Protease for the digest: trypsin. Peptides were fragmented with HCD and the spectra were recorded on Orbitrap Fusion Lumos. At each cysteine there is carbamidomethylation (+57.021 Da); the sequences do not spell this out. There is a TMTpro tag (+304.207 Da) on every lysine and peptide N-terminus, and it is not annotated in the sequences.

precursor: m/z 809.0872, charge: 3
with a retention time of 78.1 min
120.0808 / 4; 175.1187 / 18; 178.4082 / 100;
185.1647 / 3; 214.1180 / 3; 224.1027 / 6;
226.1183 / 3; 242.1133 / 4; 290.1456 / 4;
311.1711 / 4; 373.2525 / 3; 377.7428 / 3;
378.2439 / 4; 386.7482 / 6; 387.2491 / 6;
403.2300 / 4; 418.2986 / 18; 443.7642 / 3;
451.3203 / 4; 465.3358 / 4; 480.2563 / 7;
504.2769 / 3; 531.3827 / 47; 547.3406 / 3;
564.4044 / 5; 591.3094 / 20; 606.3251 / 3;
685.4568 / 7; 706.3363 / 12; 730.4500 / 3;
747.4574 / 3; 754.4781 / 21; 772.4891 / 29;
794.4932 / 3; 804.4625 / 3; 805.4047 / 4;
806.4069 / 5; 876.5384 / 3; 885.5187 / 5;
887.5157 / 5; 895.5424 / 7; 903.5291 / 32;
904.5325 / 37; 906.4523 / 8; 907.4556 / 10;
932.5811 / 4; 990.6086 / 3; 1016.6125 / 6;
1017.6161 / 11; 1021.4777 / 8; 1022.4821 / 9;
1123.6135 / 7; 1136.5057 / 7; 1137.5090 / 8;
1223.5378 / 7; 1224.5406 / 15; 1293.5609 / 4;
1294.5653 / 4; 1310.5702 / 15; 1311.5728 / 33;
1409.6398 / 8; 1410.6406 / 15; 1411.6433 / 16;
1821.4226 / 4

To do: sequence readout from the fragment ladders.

The precursor ion at m/z 809.0872 carries charge 3+, so its neutral mass is 2424.240 Da.

y series, read from the C-terminus, beginning at water plus a proton (19.018):
y1 175.1187: +156.1009 = R
y2 290.1456: +115.0269 = D
y3 403.2300: +113.0844 = L/I
y4 504.2769: +101.0469 = T
y5 591.3094: +87.0325 = S
y6 706.3363: +115.0269 = D
y7 805.4047: +99.0684 = V
y8 906.4523: +101.0476 = T
y9 1021.4777: +115.0254 = D
y10 1136.5057: +115.0280 = D
y11 1223.5378: +87.0321 = S
y12 1310.5702: +87.0324 = S
y13 1409.6398: +99.0696 = V
Mass difference, last y ion to MH+: 1015.61 = an unread stretch

b ions read from the N-terminal end; the starting point is a proton (1.007):
b1 418.2986: +417.2913 = L/I with the terminal +304.21
b2 531.3827: +113.0841 = L/I
b4 685.4568: +154.0741 = a gap (could be G + P, in either order)
b5 772.4891: +87.0323 = S
b6 903.5291: +131.0400 = M
b7 1016.6125: +113.0834 = L/I

Reading, N- to C-terminus: LL[154.0741 Da]SMLVSSDDTVDSTLDR (unresolved stretches are given as masses). Each L may be isoleucine.

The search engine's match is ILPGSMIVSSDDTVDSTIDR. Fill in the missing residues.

Gap 154.0741 -> PG (154.074)
Its calculated mass is 2424.238 Da, and the precursor gives 2424.240.

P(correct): 99%
Fragment assignments: 175.1187 [y1], 224.1027 [internal PGS-H2O], 242.1133 [internal PGS], 290.1456 [y2], 403.2300 [y3], 418.2986 [b1], 504.2769 [y4], 531.3827 [b2], 591.3094 [y5], 685.4568 [b4], 706.3363 [y6], 754.4781 [b5-H2O], 772.4891 [b5], 805.4047 [y7], 885.5187 [b6-H2O], 903.5291 [b6], 904.5325 [b6 iso1], 906.4523 [y8], 1016.6125 [b7], 1021.4777 [y9], 1022.4821 [y9 iso1], 1136.5057 [y10], 1137.5090 [y10 iso1], 1223.5378 [y11], 1310.5702 [y12], 1409.6398 [y13]